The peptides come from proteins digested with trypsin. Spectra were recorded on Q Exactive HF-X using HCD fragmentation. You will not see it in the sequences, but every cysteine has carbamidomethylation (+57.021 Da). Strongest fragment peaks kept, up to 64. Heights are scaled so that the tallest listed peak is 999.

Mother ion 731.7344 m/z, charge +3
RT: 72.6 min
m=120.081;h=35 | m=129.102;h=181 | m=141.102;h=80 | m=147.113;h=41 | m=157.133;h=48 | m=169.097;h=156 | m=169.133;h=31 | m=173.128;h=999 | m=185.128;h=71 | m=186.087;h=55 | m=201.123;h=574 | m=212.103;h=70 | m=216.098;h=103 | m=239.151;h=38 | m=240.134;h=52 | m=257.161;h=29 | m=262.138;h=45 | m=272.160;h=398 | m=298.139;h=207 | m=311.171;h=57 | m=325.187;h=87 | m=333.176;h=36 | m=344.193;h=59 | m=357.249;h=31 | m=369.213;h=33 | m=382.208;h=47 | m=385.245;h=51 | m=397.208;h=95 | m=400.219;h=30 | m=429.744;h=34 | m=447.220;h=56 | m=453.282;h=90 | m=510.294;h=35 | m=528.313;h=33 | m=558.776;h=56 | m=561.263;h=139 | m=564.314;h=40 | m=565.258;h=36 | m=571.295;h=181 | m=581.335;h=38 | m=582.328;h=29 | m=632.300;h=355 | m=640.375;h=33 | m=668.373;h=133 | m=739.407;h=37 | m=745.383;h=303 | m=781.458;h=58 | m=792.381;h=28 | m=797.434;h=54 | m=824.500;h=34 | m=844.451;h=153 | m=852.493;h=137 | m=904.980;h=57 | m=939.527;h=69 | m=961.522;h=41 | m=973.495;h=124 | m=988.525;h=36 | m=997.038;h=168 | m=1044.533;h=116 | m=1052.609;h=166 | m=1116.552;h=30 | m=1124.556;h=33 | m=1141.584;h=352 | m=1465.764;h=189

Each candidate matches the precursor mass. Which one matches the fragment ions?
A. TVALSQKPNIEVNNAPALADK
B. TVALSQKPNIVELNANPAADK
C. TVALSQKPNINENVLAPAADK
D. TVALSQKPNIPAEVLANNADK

Final answer: D, TVALSQKPNIPAEVLANNADK. b and y ions with a match: 16 for A, 15 for B, 15 for C and 23 for D.

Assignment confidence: 0.99
Ion assignments: 129.10 -> y1-H2O, 141.10 -> internal PA-CO, 147.11 -> y1, 157.13 -> internal AL-CO, 169.10 -> internal PA, 173.13 -> a2, 185.13 -> internal AL, 186.09 -> internal AN, 201.12 -> b2, 212.10 -> internal PN, 216.10 -> internal SQ, 257.16 -> internal QK, 262.14 -> y2, 272.16 -> b3, 298.14 -> internal PAE, 325.19 -> internal PNI, 333.18 -> y3, 344.19 -> internal SQK, 357.25 -> a4, 385.25 -> b4, 397.21 -> internal PAEV, 400.22 -> internal ALSQ, 447.22 -> y4, 453.28 -> internal KPNI, 510.29 -> internal PAEVL, 561.26 -> y5, 571.30 -> y11^2, 582.33 -> b6-H2O, 632.30 -> y6, 745.38 -> y7, 781.46 -> b15^2, 797.43 -> y15^2, 844.45 -> y8, 904.98 -> y17^2, 939.53 -> b9, 961.52 -> y18^2, 973.50 -> y9, 988.53 -> y19-NH3^2, 997.04 -> y19^2, 1044.53 -> y10, 1052.61 -> b10, 1124.56 -> y11-NH3, 1141.58 -> y11, 1465.76 -> y14